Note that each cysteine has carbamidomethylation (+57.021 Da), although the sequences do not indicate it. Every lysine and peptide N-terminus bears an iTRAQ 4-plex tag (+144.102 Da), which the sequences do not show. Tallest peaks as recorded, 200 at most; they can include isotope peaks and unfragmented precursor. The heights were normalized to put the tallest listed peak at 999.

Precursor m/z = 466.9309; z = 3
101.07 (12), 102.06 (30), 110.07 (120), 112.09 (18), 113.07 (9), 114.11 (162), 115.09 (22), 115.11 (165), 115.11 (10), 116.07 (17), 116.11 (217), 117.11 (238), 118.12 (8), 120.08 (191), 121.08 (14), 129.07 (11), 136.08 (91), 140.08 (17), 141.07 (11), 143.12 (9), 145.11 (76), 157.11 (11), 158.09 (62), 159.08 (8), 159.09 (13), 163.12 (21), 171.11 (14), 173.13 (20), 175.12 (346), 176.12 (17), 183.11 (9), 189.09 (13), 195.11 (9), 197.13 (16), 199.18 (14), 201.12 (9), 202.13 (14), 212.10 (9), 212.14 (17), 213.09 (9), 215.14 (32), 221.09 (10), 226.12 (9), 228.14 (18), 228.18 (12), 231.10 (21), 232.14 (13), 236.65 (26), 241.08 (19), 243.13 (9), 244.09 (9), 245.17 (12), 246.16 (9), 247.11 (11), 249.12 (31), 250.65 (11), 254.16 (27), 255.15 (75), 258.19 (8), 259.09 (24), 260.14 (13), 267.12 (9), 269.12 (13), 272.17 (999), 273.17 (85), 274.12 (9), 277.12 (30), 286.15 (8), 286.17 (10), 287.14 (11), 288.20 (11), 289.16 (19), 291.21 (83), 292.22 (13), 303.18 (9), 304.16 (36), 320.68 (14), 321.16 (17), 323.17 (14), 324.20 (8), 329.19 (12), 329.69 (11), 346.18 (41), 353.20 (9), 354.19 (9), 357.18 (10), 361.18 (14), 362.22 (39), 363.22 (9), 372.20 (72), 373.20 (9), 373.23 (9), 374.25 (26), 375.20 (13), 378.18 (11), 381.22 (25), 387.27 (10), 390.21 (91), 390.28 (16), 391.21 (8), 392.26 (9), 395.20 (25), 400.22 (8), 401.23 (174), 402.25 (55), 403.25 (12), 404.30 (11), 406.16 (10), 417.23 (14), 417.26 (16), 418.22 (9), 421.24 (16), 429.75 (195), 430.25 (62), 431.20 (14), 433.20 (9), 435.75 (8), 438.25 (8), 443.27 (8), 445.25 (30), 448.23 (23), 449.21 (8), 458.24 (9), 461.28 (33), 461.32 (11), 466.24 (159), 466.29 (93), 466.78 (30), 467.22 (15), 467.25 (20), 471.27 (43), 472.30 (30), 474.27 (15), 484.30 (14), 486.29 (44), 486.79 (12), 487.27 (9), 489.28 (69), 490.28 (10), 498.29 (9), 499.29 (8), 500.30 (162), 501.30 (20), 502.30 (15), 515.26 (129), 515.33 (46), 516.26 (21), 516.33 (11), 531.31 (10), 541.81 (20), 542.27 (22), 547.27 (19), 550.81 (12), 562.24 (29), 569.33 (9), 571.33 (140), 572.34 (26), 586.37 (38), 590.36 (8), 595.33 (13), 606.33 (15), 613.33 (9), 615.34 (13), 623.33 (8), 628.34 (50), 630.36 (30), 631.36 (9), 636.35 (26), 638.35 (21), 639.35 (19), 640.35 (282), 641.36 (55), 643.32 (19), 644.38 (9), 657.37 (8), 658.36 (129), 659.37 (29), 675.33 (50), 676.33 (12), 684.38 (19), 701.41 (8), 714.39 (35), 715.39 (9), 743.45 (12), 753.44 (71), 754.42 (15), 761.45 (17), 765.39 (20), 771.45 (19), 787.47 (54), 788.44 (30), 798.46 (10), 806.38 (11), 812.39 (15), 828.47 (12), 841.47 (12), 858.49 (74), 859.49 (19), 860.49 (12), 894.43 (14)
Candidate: QQVASLIGADPR [99%]
PTMs: only the fixed ones; Calculated mass: 1397.7749 Da; Matched intensity: 51%; Cleavages seen: 9 of 11; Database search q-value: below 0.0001; Protein match: Cysteine desulfurase (Nfs1, Q9Z1J3); Position in protein: 110-121; Residues the ladder does not order: Q1-Q2, A9-D10
Peak labels: 101.07 imm(Q), 112.09 imm(R-NH3), 114.11 reporter, 115.11 reporter, 115.11 reporter, 116.11 reporter, 117.11 reporter, 118.12 reporter M+1, 129.07 internal-GA, 141.07 internal-AS-H2O, 143.12 internal-VA-CO, 145.11 tag ion, 157.11 y1-H2O, 158.09 y1-NH3, 159.08 internal-AS, 171.11 internal-VA, 173.13 internal-SL-CO, 175.12 y1, 176.12 y1 M+1, 183.11 internal-SL-H2O, 201.12 internal-SL, 213.09 internal-DP, 244.09 internal-GAD, 245.17 a1, 254.16 y2-H2O, 255.15 y2-NH3, 272.17 y2, 357.18 internal-IGAD, 373.23 a2, 401.23 b2, 458.24 y4, 472.30 a3, 500.30 b3, 501.30 b3 M+1, 515.26 y5, 516.26 y5 M+1, 571.33 b4, 572.34 b4 M+1, 628.34 y6, 640.35 b5-H2O, 641.36 b5-H2O M+1, 658.36 b5, 659.37 b5 M+1, 743.45 a6, 753.44 b6-H2O, 754.42 b6-NH3, 771.45 b6, 828.47 y8

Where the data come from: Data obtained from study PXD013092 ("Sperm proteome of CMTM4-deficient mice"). Sample species: Mus musculus. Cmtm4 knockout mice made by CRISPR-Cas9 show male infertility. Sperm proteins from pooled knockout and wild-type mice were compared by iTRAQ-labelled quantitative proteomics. Sample conditions: material: sperm; itraq mix: Cmtm4 knockout and wild type. For digestion, trypsin was used. Spectrometer: Q Exactive.